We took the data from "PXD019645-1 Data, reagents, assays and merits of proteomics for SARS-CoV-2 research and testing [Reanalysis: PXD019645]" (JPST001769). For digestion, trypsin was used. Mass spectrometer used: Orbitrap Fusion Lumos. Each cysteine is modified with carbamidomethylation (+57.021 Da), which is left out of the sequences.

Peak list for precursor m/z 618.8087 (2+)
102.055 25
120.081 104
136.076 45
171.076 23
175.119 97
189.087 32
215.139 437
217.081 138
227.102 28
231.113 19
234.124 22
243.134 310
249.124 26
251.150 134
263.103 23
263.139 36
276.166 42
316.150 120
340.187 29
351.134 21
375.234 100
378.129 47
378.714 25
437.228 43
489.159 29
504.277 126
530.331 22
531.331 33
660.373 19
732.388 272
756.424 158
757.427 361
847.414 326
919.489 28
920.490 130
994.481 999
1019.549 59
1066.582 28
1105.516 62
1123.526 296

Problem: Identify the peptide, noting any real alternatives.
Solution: IEFDDLEVTR
Confidence: 99%

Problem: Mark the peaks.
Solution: 102.055 [E immonium], 120.081 [F immonium], 175.119 [y1], 215.139 [a2], 243.134 [b2], 263.103 [int(FD)], 276.166 [y2], 375.234 [y3], 378.129 [int(FDD)], 504.277 [y4], 732.388 [y6], 847.414 [y7], 994.481 [y8], 1105.516 [y9-18], 1123.526 [y9]

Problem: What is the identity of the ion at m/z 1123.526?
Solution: The peak at m/z 1123.526 is assigned to y9, which represents the last 9 residues (EFDDLEVTR), charge 1+.